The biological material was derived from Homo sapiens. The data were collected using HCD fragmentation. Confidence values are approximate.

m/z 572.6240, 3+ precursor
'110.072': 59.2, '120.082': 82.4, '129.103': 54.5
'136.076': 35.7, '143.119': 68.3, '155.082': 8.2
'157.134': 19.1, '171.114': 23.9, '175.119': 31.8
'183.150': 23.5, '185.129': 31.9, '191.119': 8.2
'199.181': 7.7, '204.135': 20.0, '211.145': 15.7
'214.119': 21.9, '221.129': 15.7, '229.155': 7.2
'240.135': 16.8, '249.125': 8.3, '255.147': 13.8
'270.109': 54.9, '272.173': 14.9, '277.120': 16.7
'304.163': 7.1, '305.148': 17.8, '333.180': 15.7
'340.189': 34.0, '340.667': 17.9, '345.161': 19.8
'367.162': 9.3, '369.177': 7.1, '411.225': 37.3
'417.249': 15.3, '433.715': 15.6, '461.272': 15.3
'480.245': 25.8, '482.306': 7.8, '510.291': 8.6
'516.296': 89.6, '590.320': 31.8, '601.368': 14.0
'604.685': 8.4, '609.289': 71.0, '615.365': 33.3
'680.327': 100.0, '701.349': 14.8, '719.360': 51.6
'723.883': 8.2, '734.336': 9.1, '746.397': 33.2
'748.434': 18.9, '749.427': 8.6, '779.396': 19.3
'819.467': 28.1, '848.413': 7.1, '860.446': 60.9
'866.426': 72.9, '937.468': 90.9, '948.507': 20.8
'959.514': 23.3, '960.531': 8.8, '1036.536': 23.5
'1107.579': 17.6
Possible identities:
- PGDPLEAVAFEEKEGK (prob. 0.99)
Mods: none
Chemical formula: C76H118N18O27
Monoisotopic mass: 1714.8414 Da
Mass error: +5.1 ppm
Explained intensity: 59%
Organism: Homo sapiens
Neutral mass: 1714.850 Da
Order taken from the database: P1-G2, G15-K16
Labelled peaks:
120.082 F immonium
129.103 y_1-H2O
143.119 internal AV-CO
155.082 b_2
171.114 internal AV
183.150 internal PL-CO
204.135 y_2
211.145 internal PL
249.125 internal FE-CO
270.109 b_3
277.120 internal FE
333.180 y_3
340.189 internal PLE
367.162 b_4
411.225 internal PLEA
433.715 y_7 2+
461.272 y_4
480.245 b_5
510.291 internal PLEAV
590.320 y_5
609.289 b_6
680.327 b_7
701.349 y_6-H2O
719.360 y_6
723.883 y_13 2+
779.396 b_8
848.413 y_7-H2O
866.426 y_7
937.468 y_8
1036.536 y_9
1107.579 y_10